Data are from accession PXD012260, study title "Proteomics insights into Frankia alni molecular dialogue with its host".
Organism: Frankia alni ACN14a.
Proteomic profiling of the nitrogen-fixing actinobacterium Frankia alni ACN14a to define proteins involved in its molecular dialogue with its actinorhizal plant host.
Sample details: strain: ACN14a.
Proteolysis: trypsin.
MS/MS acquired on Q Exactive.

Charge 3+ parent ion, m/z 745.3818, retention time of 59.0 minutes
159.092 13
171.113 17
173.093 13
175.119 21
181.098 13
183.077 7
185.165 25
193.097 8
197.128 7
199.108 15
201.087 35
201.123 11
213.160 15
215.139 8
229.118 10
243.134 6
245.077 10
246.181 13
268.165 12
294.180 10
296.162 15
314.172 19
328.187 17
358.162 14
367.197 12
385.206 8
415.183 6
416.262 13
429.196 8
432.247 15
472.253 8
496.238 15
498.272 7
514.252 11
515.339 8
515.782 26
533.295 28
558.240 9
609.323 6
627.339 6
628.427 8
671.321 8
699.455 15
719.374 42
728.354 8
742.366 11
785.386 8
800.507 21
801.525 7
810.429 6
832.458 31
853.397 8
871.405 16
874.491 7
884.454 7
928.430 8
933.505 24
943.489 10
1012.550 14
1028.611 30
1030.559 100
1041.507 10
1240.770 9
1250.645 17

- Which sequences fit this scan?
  {"EAIAELDELGYPTLWTGEVK": "almost certain, 99%"}

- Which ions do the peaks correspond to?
  W immonium 159.092 | internal-LG 171.113 | a2 173.093 | internal-PT-H2O 181.098 | b2-H2O 183.077 | internal-TL-H2O 197.128 | internal-PT 199.108 | b2 201.087 | internal-LD-CO 201.123 | internal-TL 215.139 | internal-LD 229.118 | internal-EL 243.134 | internal-DE 245.077 | y2 246.181 | b3-H2O 296.162 | b3 314.172 | internal-ELD 358.162 | b4-H2O 367.197 | b4 385.206 | internal-DELG 415.183 | internal-AELD 429.196 | y4 432.247 | b5-H2O 496.238 | internal-PTLW 498.272 | b5 514.252 | y9 2+ 515.782 | y5 533.295 | b6-H2O 609.323 | b6 627.339 | y6 719.374 | b7 742.366 | y7 832.458 | b8-H2O 853.397 | b8 871.405 | y8 933.505 | y9-H2O 1012.550 | y9 1030.559 | b10 1041.507 | y11 1250.645

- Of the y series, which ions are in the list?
  y2, y4, y5, y6, y7, y8, y9 and y11.

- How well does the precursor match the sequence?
  Calc. m/z 745.3791, error +3.6 ppm.

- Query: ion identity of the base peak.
  The signal at m/z 1030.559 is annotated y9: the last 9 residues (PTLWTGEVK), charge 1+.